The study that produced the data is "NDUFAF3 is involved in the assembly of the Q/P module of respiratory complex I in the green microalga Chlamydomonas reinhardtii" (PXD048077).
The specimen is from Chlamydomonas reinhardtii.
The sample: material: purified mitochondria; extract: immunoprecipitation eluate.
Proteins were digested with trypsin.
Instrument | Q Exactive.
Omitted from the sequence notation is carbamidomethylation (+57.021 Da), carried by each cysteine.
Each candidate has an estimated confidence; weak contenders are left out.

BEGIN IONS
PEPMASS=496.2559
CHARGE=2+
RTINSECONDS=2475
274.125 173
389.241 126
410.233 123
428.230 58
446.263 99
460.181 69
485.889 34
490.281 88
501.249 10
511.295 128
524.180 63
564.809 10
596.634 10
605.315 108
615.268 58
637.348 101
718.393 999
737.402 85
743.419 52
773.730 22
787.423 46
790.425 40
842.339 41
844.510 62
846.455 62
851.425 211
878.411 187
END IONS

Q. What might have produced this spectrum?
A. LCLN[+0.9840]AMIR
Conf.: 95%

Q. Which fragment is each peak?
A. 274.125 b2, 490.281 y4, 605.315 y5, 718.393 y6, 878.411 y7

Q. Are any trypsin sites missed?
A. No missed cleavages.

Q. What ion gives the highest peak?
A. m/z 718.393: y6, the last 6 residues (LNAMIR), charge 1+.

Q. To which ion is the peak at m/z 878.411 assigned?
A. The annotation at m/z 878.411 is y7, which stands for the last 7 residues (CLNAMIR), charge 1+.

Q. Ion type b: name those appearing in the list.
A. b2.